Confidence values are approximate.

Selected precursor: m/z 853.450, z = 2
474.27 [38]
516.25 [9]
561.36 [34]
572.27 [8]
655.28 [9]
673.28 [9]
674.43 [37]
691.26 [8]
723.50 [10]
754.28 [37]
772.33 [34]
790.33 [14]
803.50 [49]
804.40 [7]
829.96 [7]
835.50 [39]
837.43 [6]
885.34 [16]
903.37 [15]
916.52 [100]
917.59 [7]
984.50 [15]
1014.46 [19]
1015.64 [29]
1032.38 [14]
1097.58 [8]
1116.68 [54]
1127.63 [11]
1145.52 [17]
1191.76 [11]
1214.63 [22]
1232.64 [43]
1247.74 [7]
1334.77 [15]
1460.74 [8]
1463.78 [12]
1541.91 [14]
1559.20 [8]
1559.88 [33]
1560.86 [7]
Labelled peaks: 474.27 is y4+, 561.36 is y5+, 674.43 is y6+, 803.50 is y7+, 916.52 is y8+, 1015.64 is y9+, 1116.68 is y10+, 1247.74 is y11+, 1334.77 is y12+, 1463.78 is y13+, 691.26 is b6+, 790.33 is b7+, 903.37 is b8+, 1032.38 is b9+, 1145.52 is b10+, 1232.64 is b11+, 1460.74 is b13+, 1559.88 is b14+, 723.50 is y13-H2O++, 572.27 is b5-H2O+, 673.28 is b6-H2O+, 772.33 is b7-H2O+, 885.34 is b8-H2O+, 1014.46 is b9-H2O+, 1127.63 is b10-H2O+, 1214.63 is b11-H2O+, 1541.91 is b14-H2O+, 804.40 is y7+ iso1, 917.59 is y8+ iso1, 1560.86 is b14+ iso1
Suggested sequence: EIESMTVLELSDLVK
Confidence in the match: confident, 99%
Next best: nothing close
Modified residues: none; Calculated mass: 1704.8856 Da; Neutral mass: 1704.885 Da; Stretches of unproven order: E1-I2, D12-L13

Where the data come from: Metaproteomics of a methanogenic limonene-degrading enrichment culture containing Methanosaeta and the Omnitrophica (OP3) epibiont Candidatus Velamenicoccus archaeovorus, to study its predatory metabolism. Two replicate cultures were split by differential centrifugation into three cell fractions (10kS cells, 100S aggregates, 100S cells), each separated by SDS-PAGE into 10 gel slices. Sample conditions: run type: fraction series; organism: Methanosaeta and Candidatus Velamenicoccus archaeovorus (enrichment culture); material: cells; medium: methanogenic medium with limonene as carbon source; fraction: gel slice 10. Digestion protease: trypsin. Acquired on LTQ Orbitrap Velos with CID. Fragment m/z values are accurate only to about 0.5.